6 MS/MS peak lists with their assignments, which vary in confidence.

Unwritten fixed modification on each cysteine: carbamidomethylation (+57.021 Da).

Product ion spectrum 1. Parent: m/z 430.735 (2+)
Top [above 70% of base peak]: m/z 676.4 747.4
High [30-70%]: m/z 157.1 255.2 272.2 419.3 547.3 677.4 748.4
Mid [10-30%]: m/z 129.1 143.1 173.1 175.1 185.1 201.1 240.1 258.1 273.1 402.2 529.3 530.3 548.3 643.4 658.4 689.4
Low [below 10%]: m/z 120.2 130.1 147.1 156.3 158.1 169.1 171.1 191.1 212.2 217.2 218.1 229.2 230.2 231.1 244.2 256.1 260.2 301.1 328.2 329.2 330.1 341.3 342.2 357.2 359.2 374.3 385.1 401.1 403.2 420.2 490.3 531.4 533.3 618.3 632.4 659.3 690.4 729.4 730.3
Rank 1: LAEQFPR
Posterior probability: 0.90
Lower-ranked matches: none
Chemical formula: C39H61N11O11; Monoisotopic mass: 859.4552 Da; Explained intensity: 67%; Order taken from the database: none
Annotated peaks:
- 120.2: imm F
- 157.1: a2 or y1-H2O
- 175.1: y1
- 185.1: b2
- 255.2: y2-NH3
- 272.2: y2
- 402.2: y3-NH3
- 403.2: y3-NH3 M+1
- 419.3: y3
- 420.2: y3 M+1
- 529.3: y4-H2O
- 530.3: y4-NH3
- 531.4: y4-NH3 M+1
- 547.3: y4
- 548.3: y4 M+1
- 658.4: a6 or y5-H2O
- 676.4: y5
- 677.4: y5 M+1
- 729.4: y6-H2O
- 730.3: y6-NH3
- 747.4: y6
- 748.4: y6 M+1

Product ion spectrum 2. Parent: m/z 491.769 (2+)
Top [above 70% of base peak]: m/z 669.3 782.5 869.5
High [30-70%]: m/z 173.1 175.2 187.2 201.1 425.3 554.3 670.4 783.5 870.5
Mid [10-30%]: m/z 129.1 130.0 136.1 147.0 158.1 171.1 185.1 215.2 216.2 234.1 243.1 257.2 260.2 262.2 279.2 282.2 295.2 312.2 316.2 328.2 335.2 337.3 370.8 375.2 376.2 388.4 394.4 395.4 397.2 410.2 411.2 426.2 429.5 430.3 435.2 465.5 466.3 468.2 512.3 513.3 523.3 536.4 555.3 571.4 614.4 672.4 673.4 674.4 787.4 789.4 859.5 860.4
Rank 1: LSLDELHR
Posterior probability: 0.90
Lower-ranked matches: none
Chemical formula: C42H71N13O14; Monoisotopic mass: 981.5243 Da; Explained intensity: 49%; Order taken from the database: none
Annotated peaks:
- 173.1: a2
- 175.2: y1
- 201.1: b2
- 295.2: y2-NH3
- 312.2: y2
- 335.2: y5 2+
- 425.3: y3
- 426.2: y3 M+1
- 435.2: y7 2+
- 554.3: y4
- 555.3: y4 M+1
- 669.3: y5
- 670.4: y5 M+1
- 782.5: y6
- 783.5: y6 M+1
- 869.5: y7
- 870.5: y7 M+1

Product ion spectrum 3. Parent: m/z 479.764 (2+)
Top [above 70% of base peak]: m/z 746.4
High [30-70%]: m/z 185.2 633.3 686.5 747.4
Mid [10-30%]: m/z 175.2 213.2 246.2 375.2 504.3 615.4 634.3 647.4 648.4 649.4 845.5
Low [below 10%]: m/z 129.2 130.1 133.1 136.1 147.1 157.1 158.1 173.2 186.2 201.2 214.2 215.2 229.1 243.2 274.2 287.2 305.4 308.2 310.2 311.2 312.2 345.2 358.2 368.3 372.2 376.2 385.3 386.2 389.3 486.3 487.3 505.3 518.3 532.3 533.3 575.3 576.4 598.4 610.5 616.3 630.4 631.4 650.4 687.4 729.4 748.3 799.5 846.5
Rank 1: LVIEEAER
Posterior probability: 0.90
Lower-ranked matches: none
Chemical formula: C41H71N11O15; Monoisotopic mass: 957.5131 Da; Explained intensity: 58%; Order taken from the database: A6-E7
Annotated peaks:
- 157.1: y1-H2O
- 175.2: y1
- 185.2: a2
- 213.2: b2
- 287.2: y2-NH3
- 308.2: b3-H2O
- 358.2: y3-NH3
- 375.2: y3
- 376.2: y3 M+1
- 486.3: y4-H2O
- 487.3: y4-NH3
- 504.3: y4
- 505.3: y4 M+1
- 615.4: y5-H2O
- 633.3: y5
- 634.3: y5 M+1
- 729.4: y6-NH3
- 746.4: y6
- 747.4: y6 M+1
- 845.5: y7
- 846.5: y7 M+1

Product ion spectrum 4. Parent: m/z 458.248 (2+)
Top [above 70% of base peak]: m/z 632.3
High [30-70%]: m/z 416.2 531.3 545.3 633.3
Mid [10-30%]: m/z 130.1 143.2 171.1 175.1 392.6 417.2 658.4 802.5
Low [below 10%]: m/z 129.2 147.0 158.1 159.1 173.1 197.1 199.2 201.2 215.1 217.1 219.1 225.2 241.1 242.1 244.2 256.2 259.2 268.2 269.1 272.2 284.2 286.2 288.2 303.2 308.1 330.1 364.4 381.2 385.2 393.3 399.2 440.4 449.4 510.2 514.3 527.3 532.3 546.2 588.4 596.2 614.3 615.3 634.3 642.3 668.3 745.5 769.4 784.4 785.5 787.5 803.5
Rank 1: EQLEAGIR
Posterior probability: 0.80
Lower-ranked matches: Q(+0.98)GPSQ(+0.98)LKR, 0.10
Different peptides fit this precursor.
Annotated peaks (top candidate):
- 158.1: y1-NH3
- 175.1: y1
- 241.1: b2-NH3
- 288.2: y2
- 399.2: y4-NH3
- 416.2: y4
- 417.2: y4 M+1
- 527.3: y5-H2O
- 545.3: y5
- 546.2: y5 M+1
- 658.4: y6
- 769.4: y7-NH3

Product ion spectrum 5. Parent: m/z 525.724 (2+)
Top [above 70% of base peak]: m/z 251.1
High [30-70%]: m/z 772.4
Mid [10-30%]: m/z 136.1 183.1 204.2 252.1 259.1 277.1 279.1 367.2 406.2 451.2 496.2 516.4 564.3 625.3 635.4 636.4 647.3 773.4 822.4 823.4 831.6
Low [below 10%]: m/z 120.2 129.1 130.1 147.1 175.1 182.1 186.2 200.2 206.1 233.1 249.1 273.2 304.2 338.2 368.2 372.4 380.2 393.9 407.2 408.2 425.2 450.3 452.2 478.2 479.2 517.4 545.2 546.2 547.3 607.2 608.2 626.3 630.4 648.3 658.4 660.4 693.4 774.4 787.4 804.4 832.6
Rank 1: DYFEEYGK
Posterior probability: 0.70
Lower-ranked matches: DYFEQ(+0.98)YGK, 0.20
Different peptides fit this precursor.
Annotated peaks (top candidate):
- 120.2: imm F
- 129.1: y1-H2O
- 136.1: imm Y
- 147.1: y1
- 186.2: y2-H2O
- 204.2: y2
- 251.1: a2
- 279.1: b2
- 367.2: y3
- 368.2: y3 M+1
- 408.2: b3-H2O
- 478.2: y4-H2O
- 496.2: y4
- 607.2: y5-H2O
- 625.3: y5
- 626.3: y5 M+1
- 772.4: y6
- 773.4: y6 M+1

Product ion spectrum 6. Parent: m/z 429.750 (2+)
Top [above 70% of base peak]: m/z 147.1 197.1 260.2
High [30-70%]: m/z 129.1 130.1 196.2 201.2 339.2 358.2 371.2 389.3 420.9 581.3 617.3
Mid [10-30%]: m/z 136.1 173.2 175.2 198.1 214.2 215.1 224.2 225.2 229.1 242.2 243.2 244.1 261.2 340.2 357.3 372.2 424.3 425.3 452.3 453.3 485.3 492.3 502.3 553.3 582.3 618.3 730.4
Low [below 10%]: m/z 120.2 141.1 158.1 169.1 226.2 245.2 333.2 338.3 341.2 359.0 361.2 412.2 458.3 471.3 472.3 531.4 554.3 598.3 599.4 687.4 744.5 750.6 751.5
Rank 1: QLDLELK
Posterior probability: 0.90
Lower-ranked matches: none
Chemical formula: C38H67N9O13; Monoisotopic mass: 857.4858 Da; Explained intensity: 48%; Order taken from the database: none
Annotated peaks:
- 129.1: y1-H2O
- 147.1: y1
- 214.2: a2
- 224.2: b2-H2O
- 225.2: b2-NH3
- 242.2: b2
- 260.2: y2
- 339.2: b3-H2O
- 371.2: y3-H2O
- 389.3: y3
- 420.9: precursor-H2O 2+
- 452.3: b4-H2O
- 485.3: y4-NH3
- 502.3: y4
- 581.3: b5-H2O
- 617.3: y5
- 618.3: y5 M+1
- 730.4: y6

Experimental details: The sample comes from Homo sapiens. Instrument | Orbitrap Fusion. Fragments were measured at unit resolution, so match them within 0.5 m/z.